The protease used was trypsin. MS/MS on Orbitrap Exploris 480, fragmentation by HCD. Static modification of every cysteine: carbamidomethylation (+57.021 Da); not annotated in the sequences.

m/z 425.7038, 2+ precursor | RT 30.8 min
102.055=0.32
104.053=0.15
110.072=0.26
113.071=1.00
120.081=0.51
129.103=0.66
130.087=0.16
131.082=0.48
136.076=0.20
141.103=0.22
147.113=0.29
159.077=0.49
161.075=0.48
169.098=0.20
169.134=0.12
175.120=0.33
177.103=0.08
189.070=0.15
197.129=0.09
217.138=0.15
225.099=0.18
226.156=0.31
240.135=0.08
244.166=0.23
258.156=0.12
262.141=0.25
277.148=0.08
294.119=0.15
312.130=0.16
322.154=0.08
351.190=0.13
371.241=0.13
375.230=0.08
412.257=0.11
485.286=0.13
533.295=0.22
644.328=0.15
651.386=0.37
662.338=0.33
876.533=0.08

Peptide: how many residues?
Residue count: 8.

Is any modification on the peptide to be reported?
None to report.

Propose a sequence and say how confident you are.
1. GMEGTIDK: 99%

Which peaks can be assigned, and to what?
102.055 imm E
104.053 imm M
129.103 y(1)-H2O
130.087 y(1)-NH3
147.113 y(1)
161.075 a(2)
189.070 b(2)
262.141 y(2)
533.295 y(5)
644.328 y(6)-H2O
662.338 y(6)